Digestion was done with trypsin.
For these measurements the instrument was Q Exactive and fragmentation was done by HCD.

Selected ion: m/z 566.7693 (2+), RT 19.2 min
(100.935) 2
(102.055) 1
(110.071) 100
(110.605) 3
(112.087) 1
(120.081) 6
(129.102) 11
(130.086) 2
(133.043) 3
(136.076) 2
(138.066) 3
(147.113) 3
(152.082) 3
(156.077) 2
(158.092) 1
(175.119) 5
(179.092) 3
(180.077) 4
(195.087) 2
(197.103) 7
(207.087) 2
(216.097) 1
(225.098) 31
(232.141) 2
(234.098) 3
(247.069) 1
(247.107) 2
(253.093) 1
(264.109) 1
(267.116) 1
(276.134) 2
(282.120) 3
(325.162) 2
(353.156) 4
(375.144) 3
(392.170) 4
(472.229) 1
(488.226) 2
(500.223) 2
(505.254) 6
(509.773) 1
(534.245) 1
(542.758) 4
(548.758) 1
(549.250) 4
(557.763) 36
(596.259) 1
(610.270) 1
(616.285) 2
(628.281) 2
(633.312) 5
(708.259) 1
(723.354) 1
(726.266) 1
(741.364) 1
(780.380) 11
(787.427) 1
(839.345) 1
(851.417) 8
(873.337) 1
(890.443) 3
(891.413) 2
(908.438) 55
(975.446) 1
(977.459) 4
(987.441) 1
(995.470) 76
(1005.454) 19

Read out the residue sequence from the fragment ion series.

The uncharged mass of the precursor at m/z 566.7693 (2+) is 1131.524 Da.

y series, C-terminal residue first, counted from water plus a proton (19.018):
y1 175.119: +156.101 = R
y2 232.141: +57.022 = G
y3 392.170: +160.029 = C(+57.02)
y4 505.254: +113.084 = L/I
y5 633.312: +128.058 = Q
y6 780.380: +147.068 = F
y7 851.417: +71.037 = A
y8 908.438: +57.021 = G
y9 995.470: +87.032 = S
The whole peptide (MH+) lies 137.06 above the last y ion, matching H

b fragments, read from the N-terminus, starting with one proton (1.007):
b2 225.098: +224.091 = a gap that could be H + S
b3 282.120: +57.022 = G
b4 353.156: +71.036 = A
b5 500.223: +147.067 = F
b6 628.281: +128.058 = Q
b7 741.364: +113.083 = L/I
From the final b ion to the whole peptide (MH+ minus water): 373.16 = a stretch that the mass alone does not identify

This spectrum was matched to HSGAFQLC[Carbamidomethyl]GR, which has a computed mass of 1131.524 Da. The masses do not tell L from I, so that choice is not read from the ladders.

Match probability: 99%
Peaks accounted for: y1 (175.119); y2 (232.141); y3 (392.170); y4 (505.254); y5 (633.312); y6 (780.380); y7 (851.417); y8 (908.438); y9 (995.470); b2 (225.098); b3 (282.120); b4 (353.156); b5 (500.223); b6 (628.281); b7 (741.364); y1-NH3 (158.092); y3-NH3 (375.144); y4-NH3 (488.226); y5-NH3 (616.285); y8-NH3 (891.413); y9-H2O (977.459); b2-H2O (207.087); b3-H2O (264.109); b6-H2O (610.270); b7-H2O (723.354); a2 (197.103); a4 (325.162); a5 (472.229); parent-H2O²⁺ (557.763); int(SGA) (216.097); int(FQ) (276.134); int(FQLC[Carbamidomethyl]) (549.250); immonium H (110.071); immonium R-NH3 (112.087); immonium F (120.081); immonium C(cam) (133.043)